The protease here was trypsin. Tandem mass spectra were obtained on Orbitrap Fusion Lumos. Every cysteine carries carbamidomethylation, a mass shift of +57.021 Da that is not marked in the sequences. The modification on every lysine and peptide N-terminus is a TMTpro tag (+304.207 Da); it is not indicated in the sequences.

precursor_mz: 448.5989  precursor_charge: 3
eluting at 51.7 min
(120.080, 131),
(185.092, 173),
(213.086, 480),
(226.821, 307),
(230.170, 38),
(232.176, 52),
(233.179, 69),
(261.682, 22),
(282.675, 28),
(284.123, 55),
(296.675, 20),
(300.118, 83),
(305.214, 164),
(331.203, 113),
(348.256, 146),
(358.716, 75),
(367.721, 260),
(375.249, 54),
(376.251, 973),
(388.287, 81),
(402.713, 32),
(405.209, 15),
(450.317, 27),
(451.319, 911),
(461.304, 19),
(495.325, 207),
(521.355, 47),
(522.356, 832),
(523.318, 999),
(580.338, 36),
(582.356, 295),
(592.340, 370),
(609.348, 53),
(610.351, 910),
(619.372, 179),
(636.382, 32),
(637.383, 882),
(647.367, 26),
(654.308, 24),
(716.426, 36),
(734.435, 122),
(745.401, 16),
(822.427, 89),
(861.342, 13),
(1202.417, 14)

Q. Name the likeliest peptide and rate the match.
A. AFSPDAK [0.99]

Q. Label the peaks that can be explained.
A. 523.318 b2, 376.251 b1, 451.319 y1, 610.351 b3, 637.383 y3, 522.356 y2, 213.086 int. PD, 592.340 b3-H2O, 582.356 a3, 367.721 y4²⁺, 495.325 a2, 619.372 y3-H2O, 185.092 int. SP, 305.214 whole tag, 348.256 a1, 120.080 F immonium, 734.435 y4, 822.427 b5, 300.118 int. SPD, 358.716 y4-H2O²⁺, 284.123 int. PDA, 716.426 y4-H2O, 261.682 y2²⁺

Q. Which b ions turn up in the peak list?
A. b1, b2, b3 and b5.

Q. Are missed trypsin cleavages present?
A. No.

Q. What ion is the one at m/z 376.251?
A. m/z 376.251, ion b1, the first residue (A), charge 1+.